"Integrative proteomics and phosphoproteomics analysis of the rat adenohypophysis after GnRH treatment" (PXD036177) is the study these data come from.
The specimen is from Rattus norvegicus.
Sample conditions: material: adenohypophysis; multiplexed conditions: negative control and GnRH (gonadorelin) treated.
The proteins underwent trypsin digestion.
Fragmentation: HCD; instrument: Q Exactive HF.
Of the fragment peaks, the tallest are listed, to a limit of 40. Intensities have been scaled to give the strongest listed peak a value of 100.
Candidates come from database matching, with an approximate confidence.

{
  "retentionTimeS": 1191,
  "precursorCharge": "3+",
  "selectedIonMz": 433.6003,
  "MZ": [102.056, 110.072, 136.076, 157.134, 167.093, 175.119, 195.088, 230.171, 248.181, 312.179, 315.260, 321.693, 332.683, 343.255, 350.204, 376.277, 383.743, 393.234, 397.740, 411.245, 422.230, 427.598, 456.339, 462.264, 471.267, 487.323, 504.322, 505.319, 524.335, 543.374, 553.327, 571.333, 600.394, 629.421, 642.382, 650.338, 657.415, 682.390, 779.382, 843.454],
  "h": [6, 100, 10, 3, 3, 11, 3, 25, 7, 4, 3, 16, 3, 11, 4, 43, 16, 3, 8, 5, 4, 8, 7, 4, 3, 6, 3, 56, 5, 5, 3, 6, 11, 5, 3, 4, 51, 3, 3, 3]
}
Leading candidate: [TMT6plex]-LISGGHEK[TMT6plex] [very high]
Chemical formula: C52[13C]8H101N13[15N]2O16
Monoisotopic mass: 1297.7760 Da
Mass error: +2.4 ppm
Share of listed intensity explained: 80%
Protein's organism: Rattus norvegicus
Residues the ladder does not order: none
Ion assignments:
* 110.072 = immonium H
* 505.319 = y2
* 657.415 = b5
* 376.277 = y1
* 230.171 = tag ion
* 321.693 = y3++
* 600.394 = b4
* 343.255 = b1
* 397.740 = b6++
* 427.598 = p-H2O+++
* 456.339 = b2
* 102.056 = immonium E
* 629.421 = a5
* 543.374 = b3
* 462.264 = b7++
* 422.230 = y6++
* 350.204 = y4++
* 315.260 = a1
* 843.454 = y6
* 195.088 = int GH
* 167.093 = int GH-CO
* 642.382 = y3